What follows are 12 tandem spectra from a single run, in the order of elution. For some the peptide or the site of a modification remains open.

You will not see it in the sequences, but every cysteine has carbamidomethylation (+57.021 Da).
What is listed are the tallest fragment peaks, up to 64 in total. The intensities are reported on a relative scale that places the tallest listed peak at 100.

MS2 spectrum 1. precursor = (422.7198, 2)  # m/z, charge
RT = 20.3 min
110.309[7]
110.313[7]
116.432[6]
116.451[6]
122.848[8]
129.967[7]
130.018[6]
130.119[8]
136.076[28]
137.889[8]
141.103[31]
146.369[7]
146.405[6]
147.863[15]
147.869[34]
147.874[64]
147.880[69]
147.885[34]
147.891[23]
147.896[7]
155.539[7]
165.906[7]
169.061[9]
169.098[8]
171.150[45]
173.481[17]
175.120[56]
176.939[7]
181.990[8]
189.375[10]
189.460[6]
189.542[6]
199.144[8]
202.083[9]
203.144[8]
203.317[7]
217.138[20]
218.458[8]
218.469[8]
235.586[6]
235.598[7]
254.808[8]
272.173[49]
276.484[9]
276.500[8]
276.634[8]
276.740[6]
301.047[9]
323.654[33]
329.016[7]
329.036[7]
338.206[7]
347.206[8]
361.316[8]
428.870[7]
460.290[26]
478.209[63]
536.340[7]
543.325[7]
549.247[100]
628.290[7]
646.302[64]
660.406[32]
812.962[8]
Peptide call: VVPAGMDR (0.60); else anything else (0.40)
Neutral mass: 843.425 Da
Labelled peaks: 171.150: a2; 175.120: y1; 199.144: b2; 323.654: y6²⁺; 478.209: y4; 549.247: y5; 628.290: y6-H2O; 646.302: y6

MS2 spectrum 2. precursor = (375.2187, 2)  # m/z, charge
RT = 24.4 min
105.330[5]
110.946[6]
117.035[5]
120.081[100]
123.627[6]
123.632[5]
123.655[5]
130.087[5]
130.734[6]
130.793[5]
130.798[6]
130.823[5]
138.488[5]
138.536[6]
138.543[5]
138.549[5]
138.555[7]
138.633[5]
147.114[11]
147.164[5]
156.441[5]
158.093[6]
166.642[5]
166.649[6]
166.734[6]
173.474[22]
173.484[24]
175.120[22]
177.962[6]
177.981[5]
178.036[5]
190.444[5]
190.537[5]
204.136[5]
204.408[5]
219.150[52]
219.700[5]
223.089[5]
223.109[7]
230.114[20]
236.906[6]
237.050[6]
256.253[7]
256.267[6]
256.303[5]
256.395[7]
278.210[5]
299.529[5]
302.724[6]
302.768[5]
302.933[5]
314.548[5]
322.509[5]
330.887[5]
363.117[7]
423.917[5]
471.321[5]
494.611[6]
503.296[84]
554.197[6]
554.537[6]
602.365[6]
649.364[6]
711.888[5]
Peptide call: unidentified
Neutral mass: 748.423 Da

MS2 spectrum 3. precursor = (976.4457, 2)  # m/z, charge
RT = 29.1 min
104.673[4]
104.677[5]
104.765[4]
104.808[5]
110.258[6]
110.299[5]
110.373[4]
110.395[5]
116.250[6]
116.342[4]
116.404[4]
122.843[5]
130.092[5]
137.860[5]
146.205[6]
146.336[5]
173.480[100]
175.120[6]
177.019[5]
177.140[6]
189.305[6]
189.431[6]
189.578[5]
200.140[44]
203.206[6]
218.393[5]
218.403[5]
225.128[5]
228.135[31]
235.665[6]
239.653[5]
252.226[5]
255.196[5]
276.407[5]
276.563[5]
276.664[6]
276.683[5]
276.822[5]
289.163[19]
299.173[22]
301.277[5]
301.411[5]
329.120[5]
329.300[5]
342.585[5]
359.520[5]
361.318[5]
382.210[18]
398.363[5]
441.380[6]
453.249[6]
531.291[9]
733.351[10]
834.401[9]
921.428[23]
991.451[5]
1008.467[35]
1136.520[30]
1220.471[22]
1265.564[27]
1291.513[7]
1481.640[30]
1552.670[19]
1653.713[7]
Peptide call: no reliable match
Neutral mass: 1950.877 Da

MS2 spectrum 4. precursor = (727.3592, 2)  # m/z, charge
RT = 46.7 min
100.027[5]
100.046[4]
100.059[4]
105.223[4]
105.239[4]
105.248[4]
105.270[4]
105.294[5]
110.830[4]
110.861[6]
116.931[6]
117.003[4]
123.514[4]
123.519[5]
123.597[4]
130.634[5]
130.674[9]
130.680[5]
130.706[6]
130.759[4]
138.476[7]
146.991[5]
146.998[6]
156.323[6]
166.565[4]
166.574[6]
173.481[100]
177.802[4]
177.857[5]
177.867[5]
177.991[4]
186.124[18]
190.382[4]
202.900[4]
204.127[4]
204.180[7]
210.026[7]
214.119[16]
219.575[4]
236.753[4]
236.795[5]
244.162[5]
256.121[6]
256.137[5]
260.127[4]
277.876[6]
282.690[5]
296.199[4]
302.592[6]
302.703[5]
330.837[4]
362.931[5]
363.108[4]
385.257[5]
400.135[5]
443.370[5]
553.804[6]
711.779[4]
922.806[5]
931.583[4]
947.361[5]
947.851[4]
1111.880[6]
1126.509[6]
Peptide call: MNNIHPVCLMPK (0.25); else anything else (0.75)
Neutral mass: 1452.704 Da
Labelled peaks: 244.162: y2

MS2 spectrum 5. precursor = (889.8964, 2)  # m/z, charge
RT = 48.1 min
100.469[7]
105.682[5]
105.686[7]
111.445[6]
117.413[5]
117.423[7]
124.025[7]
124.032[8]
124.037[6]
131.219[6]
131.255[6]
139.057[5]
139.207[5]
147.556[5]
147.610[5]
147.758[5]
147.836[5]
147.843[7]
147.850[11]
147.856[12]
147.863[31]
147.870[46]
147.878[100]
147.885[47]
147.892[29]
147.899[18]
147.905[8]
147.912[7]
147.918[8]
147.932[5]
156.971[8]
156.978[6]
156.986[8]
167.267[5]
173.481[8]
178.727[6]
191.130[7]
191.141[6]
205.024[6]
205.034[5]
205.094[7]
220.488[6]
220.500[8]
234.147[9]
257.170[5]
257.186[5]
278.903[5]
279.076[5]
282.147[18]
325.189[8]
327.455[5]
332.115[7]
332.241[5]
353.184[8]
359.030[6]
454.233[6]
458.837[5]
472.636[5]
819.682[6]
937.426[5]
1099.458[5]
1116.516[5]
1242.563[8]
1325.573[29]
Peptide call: no reliable match
Neutral mass: 1777.778 Da

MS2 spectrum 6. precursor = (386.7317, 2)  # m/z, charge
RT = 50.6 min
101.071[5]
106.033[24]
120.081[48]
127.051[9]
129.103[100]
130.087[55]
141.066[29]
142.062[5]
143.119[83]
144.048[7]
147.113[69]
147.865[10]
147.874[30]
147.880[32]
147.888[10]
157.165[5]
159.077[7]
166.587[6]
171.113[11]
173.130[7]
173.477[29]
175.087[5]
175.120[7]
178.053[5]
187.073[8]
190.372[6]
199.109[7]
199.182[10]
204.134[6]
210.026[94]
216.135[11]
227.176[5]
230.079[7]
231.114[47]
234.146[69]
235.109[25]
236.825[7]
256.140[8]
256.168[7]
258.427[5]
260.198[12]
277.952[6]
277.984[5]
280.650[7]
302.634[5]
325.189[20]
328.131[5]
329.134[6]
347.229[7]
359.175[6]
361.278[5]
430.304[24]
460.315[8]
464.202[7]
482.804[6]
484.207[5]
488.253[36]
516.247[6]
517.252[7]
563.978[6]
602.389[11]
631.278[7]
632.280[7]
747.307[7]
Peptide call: unassigned
Neutral mass: 771.449 Da

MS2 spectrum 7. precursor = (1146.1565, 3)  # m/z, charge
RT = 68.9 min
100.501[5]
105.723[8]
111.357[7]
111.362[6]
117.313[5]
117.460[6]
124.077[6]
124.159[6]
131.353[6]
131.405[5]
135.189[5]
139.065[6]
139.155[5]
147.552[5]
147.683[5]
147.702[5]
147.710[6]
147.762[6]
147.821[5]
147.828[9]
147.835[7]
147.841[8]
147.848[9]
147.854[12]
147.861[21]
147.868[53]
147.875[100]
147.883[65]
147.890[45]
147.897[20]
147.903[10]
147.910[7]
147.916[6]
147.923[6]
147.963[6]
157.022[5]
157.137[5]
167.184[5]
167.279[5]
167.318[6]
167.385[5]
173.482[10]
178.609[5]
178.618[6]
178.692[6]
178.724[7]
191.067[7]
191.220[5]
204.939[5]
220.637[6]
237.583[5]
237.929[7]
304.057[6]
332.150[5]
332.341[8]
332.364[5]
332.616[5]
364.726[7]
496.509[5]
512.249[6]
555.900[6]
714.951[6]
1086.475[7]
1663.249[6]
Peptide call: no confident match
Neutral mass: 3435.448 Da

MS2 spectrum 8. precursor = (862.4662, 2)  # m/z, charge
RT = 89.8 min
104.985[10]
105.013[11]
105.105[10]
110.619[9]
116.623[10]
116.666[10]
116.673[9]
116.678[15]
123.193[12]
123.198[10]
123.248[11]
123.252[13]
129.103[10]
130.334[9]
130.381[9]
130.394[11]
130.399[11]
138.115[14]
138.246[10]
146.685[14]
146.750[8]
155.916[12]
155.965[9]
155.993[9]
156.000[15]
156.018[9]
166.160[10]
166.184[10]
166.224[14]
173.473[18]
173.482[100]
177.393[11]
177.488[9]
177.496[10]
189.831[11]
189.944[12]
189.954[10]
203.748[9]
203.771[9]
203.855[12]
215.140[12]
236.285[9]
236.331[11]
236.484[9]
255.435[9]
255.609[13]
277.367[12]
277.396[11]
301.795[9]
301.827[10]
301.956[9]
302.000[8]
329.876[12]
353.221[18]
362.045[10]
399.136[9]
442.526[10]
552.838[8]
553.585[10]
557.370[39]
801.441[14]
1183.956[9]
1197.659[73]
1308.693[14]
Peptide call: EIGVQPLWEDPVTLK (0.60); else anything else (0.40)
Neutral mass: 1722.918 Da
Labelled peaks: 129.103: y1-H2O; 215.140: a2; 557.370: y5; 801.441: y7; 1197.659: y10; 1308.693: y11-NH3

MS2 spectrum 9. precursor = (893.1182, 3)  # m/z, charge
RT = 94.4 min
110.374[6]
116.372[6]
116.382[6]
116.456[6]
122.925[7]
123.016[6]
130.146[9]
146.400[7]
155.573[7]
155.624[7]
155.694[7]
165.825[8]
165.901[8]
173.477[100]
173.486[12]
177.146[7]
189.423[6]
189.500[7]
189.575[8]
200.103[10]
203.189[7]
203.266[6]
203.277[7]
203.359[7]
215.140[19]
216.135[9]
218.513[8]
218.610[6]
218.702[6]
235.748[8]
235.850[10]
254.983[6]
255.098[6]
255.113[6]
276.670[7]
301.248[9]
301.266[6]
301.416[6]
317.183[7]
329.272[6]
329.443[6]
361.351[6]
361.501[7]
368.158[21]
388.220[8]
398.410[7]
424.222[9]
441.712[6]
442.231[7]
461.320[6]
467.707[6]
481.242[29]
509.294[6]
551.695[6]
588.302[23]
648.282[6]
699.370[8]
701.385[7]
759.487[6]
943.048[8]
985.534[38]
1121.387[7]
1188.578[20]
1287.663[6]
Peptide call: no confident match
Neutral mass: 2676.333 Da

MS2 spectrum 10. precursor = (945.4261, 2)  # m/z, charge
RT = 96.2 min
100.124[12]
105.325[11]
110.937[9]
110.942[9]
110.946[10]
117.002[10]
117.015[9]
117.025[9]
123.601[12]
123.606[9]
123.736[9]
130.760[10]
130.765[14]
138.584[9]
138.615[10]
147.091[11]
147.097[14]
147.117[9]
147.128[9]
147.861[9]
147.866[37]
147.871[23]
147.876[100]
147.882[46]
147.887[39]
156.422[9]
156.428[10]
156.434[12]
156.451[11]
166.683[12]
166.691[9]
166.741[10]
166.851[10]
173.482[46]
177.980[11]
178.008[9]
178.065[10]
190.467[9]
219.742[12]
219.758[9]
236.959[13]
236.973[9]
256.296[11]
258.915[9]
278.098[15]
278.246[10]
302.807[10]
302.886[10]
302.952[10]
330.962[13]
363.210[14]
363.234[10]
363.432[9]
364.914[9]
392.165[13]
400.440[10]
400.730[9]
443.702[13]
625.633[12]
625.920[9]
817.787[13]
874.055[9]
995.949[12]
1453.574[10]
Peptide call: unassigned
Neutral mass: 1888.838 Da

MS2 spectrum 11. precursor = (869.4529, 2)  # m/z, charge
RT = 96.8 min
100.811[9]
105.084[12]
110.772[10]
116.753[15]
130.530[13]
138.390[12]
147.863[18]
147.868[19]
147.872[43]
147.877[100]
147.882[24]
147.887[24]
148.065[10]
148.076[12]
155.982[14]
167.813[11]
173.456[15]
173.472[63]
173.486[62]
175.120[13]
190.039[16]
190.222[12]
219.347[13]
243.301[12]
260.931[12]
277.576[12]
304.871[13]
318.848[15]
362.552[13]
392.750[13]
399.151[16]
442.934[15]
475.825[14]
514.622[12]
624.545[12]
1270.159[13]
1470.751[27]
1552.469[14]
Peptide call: unassigned
Neutral mass: 1736.891 Da

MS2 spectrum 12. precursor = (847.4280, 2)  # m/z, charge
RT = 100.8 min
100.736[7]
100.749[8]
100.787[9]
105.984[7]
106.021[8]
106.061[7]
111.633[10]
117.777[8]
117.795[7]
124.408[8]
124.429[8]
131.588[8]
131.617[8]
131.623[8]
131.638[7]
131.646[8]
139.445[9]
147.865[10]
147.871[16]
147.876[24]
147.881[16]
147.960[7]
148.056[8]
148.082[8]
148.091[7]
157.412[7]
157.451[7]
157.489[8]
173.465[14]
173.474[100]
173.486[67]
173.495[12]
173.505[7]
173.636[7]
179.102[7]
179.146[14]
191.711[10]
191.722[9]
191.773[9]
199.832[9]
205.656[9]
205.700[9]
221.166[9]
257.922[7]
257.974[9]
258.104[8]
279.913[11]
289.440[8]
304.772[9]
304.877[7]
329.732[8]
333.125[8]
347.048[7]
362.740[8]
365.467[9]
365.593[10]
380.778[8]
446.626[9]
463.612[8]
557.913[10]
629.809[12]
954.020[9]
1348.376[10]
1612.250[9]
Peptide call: no reliable match
Neutral mass: 1692.841 Da

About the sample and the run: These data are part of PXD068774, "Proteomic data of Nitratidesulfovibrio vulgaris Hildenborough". Source organism: Nitratidesulfovibrio vulgaris str. Hildenborough. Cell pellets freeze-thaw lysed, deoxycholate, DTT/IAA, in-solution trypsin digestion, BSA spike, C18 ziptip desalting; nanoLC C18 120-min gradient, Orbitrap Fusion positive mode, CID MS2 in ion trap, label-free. Digestion protease: trypsin. Acquired on Orbitrap Fusion with HCD.